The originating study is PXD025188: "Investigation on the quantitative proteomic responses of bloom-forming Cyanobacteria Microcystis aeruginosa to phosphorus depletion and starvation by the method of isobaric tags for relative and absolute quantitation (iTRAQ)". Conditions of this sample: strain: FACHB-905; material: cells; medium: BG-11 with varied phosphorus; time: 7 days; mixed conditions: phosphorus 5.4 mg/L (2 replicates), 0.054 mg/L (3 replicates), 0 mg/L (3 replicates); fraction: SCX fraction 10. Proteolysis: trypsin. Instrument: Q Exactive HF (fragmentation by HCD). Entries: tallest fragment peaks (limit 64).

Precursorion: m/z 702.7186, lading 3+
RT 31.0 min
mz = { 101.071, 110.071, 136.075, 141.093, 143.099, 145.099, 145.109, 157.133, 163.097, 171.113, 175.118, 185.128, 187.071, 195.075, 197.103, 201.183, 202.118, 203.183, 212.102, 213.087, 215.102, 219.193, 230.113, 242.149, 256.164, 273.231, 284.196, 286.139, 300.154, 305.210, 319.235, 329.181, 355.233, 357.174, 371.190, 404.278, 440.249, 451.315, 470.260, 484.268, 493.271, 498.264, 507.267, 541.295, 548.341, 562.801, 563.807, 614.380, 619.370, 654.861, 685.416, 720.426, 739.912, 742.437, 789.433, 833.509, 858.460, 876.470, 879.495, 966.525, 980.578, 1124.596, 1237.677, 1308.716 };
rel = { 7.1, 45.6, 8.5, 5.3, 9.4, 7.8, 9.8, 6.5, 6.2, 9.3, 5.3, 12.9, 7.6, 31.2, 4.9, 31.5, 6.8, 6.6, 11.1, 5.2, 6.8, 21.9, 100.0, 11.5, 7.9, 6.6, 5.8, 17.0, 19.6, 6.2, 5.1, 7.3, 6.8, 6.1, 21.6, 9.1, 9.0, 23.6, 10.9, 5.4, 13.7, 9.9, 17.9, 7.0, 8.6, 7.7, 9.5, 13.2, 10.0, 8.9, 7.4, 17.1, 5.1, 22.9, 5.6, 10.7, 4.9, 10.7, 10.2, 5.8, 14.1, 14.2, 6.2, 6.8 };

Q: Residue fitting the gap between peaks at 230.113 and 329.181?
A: The peaks are 99.068 apart, matching valine (V) with residue mass 99.068.

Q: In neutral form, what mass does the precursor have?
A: (m/z − 1.00728) × 3 = 2105.134 Da.

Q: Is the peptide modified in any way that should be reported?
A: Yes, it is modified: an iTRAQ 8-plex tag on K18.

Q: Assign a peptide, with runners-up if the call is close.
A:
- TQVDALAVAIGTSHGAYK[iTRAQ8plex] | 99%

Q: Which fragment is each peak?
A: [(101.071, "Imm-Q"), (110.071, "Imm-H"), (136.075, "Imm-Y"), (157.133, "internal AL-CO"), (171.113, "internal AV"), (185.128, "internal AL"), (187.071, "internal DA"), (202.118, "a2"), (212.102, "b2-H2O"), (213.087, "b2-NH3"), (215.102, "internal VD"), (230.113, "b2"), (242.149, "internal AVA"), (256.164, "internal ALA"), (284.196, "internal LAV"), (286.139, "internal VDA"), (300.154, "internal DAL"), (305.210, "intact tag"), (329.181, "b3"), (355.233, "internal ALAV"), (371.190, "internal DALA"), (440.249, "y5^2+"), (451.315, "y1"), (562.801, "y8^2+"), (614.380, "y2"), (654.861, "y10^2+"), (685.416, "y3"), (739.912, "y12^2+"), (742.437, "y4"), (879.495, "y5"), (966.525, "y6"), (1124.596, "y8"), (1237.677, "y9"), (1308.716, "y10")]

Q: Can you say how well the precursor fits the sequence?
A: Calculated m/z: 702.7214; error: -4.0 ppm.

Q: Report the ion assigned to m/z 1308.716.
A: m/z 1308.716 corresponds to y10, i.e. the last 10 residues (AIGTSHGAYK), charge 1+.